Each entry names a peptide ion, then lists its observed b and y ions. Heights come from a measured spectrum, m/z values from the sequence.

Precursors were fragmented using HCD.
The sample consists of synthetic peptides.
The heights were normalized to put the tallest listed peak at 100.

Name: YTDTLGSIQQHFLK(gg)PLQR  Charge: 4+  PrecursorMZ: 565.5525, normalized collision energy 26
175.119 <4%> y1
257.161 <18%> y4 2+
265.118 <33%> b2
303.178 <6%> y2
378.230 <9%> y5 2+
380.145 <7%> b3
416.262 <3%> y3
434.772 <2%> y6 2+
470.265 <3%> y10 3+
481.193 <17%> b4
507.960 <9%> y11 3+
508.306 <7%> y7 2+
513.314 <100%> y4
536.970 <6%> y12 3+
555.978 <23%> y13 3+
576.835 <10%> y8 2+
582.965 <8%> b14 3+
593.672 <19%> y14 3+
627.355 <9%> y15 3+
640.865 <14%> y9 2+
651.298 <6%> b6
665.697 <22%> y16 3+
699.380 <10%> y17 3+
704.894 <48%> y10 2+
738.330 <10%> b7
752.875 <6%> b13 2+
755.452 <12%> y5
761.436 <21%> y11 2+
804.952 <18%> y12 2+
833.463 <79%> y13 2+
868.536 <3%> y6
873.944 <4%> b14 2+
890.005 <21%> y14 2+
940.529 <8%> y15 2+
1015.605 <3%> y7
1152.664 <2%> y8

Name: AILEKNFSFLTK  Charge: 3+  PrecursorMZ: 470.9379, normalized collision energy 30
147.113 <31%> y1
185.128 <76%> b2
248.160 <54%> y2
298.213 <8%> b3
361.245 <32%> y3
427.255 <5%> b4
492.779 <43%> y8 2+
508.313 <33%> y4
557.301 <26%> y9 2+
595.345 <72%> y5
613.843 <98%> y10 2+
670.385 <3%> y11 2+
742.413 <100%> y6
984.551 <58%> y8
1113.594 <20%> y9

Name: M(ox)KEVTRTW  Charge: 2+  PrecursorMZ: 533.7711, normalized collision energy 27
205.097 <3%> y1
276.138 <31%> b2
306.145 <6%> y2
381.202 <4%> b6 2+
405.180 <23%> b3
431.726 <10%> b7 2+
460.253 <9%> y7 2+
462.246 <6%> y3
504.249 <9%> b4
563.294 <30%> y4
605.296 <2%> b5
662.362 <53%> y5
761.397 <3%> b6
791.405 <100%> y6
862.445 <2%> b7
919.500 <9%> y7

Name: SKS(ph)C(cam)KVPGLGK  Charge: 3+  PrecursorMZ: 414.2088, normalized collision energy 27
147.113 <8%> y1
204.134 <11%> y2
216.134 <11%> b2
236.150 <40%> y5 2+
285.684 <2%> y6 2+
317.218 <6%> y3
336.133 <7%> b5 2+
374.240 <12%> y4
385.667 <18%> b6 2+
429.747 <4%> y8 2+
471.293 <100%> y5
513.246 <2%> y9 2+
570.361 <10%> y6
671.258 <11%> b5
770.327 <2%> b6